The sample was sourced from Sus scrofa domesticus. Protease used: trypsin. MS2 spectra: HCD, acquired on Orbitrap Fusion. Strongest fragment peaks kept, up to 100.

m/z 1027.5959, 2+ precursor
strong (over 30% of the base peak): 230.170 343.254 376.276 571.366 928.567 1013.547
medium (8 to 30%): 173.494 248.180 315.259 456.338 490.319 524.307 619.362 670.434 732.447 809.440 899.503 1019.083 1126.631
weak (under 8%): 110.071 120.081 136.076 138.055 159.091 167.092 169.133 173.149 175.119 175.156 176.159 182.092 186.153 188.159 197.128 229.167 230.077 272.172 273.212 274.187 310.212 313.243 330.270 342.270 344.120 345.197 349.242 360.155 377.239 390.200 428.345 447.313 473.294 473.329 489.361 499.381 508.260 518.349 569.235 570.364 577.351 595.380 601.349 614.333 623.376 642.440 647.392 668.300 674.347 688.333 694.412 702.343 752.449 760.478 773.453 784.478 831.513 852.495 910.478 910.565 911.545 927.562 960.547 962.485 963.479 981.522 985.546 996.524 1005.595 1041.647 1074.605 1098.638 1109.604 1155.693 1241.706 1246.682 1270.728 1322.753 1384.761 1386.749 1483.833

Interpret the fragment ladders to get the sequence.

Neutral mass 2053.177 Da (precursor m/z 1027.5959, 2+).

Start at 19.018 (water plus a proton) and follow the y series from the C-terminus:
y1 376.276: +357.258 = K(+229.16)
y2 490.319: +114.043 = N
y3 619.362: +129.043 = E
y4 732.447: +113.085 = L/I
y5 831.513: +99.066 = V
y6 928.567: +97.054 = P
y7 1041.647: +113.080 = L/I
y8 1155.693: +114.046 = N
y9 1270.728: +115.035 = D
y10 1384.761: +114.033 = N
y11 1483.833: +99.072 = V
Delta (MH+ - last y): 570.35 = a stretch of undetermined residues

b ladder, starting at 1.007 for a proton, read from the N-terminus:
b1 343.254: +342.247 = L/I with the terminal +229.16
b2 456.338: +113.084 = L/I
b3 571.366: +115.028 = D
b4 670.434: +99.068 = V
b5 784.478: +114.044 = N
b6 899.503: +115.025 = D
b7 1013.547: +114.044 = N
b8 1126.631: +113.084 = L/I
b10 1322.753: +196.122 = a gap that may be P + V (this step gives no order)

We match the spectrum to [TMT6plex]-ILDVNDNIPVIENK[TMT6plex], calculated mass 2053.183 Da. Telling L from I takes more than these masses.

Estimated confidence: secure
Explained peaks:
m/z 169.133: internal-PV-28
m/z 197.128: internal-PV
m/z 230.077: internal-ND
m/z 230.170: cleaved tag
m/z 310.212: internal-IPV
m/z 315.259: a1
m/z 343.254: b1
m/z 344.120: internal-NDN
m/z 376.276: y1
m/z 428.345: a2
m/z 456.338: b2
m/z 473.294: y2-17
m/z 490.319: y2
m/z 571.366: b3
m/z 601.349: y3-18
m/z 619.362: y3
m/z 642.440: a4
m/z 670.434: b4
m/z 732.447: y4
m/z 784.478: b5
m/z 831.513: y5
m/z 899.503: b6
m/z 911.545: y6-17
m/z 928.567: y6
m/z 985.546: a7
m/z 996.524: b7-17
m/z 1013.547: b7
m/z 1019.083: precursor-17^2+
m/z 1041.647: y7
m/z 1098.638: a8
m/z 1109.604: b8-17
m/z 1126.631: b8
m/z 1155.693: y8
m/z 1270.728: y9
m/z 1322.753: b10
m/z 1384.761: y10
m/z 1483.833: y11